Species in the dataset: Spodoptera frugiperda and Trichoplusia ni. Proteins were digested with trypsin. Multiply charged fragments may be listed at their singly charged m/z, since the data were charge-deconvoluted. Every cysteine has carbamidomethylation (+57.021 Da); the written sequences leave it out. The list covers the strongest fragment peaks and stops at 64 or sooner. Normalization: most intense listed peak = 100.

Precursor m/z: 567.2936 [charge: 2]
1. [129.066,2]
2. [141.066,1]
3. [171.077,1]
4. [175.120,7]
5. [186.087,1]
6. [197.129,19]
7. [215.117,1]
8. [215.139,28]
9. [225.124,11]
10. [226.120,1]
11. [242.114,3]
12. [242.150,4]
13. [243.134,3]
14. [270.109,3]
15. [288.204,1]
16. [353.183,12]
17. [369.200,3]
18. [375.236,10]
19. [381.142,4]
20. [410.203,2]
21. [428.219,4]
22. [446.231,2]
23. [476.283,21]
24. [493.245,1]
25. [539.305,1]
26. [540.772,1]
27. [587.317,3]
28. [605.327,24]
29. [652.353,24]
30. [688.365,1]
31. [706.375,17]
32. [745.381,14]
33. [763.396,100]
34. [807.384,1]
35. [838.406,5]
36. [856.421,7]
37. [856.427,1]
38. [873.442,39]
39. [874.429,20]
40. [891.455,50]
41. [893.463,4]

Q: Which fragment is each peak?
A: 175.120 y1 +R; 288.204 y2 +L; 375.236 y3 +S; 476.283 y4 +T; 605.327 y5 +E; 706.375 y6 +T; 763.396 y7 +G; 891.455 y8 +Q; 446.231 y8^2; 243.134 b2 +EL; 428.219 b4 +QG; 587.317 y5-18; 688.365 y6-18; 745.381 y7-18; 873.442 y8-18; 874.429 y8-17; 225.124 b2-18; 353.183 b3-18; 410.203 b4-18; 215.139 a2; 186.087 int. QG; 242.150 int. LQ

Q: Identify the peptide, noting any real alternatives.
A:
- ELQGTETSLR	confident, 99%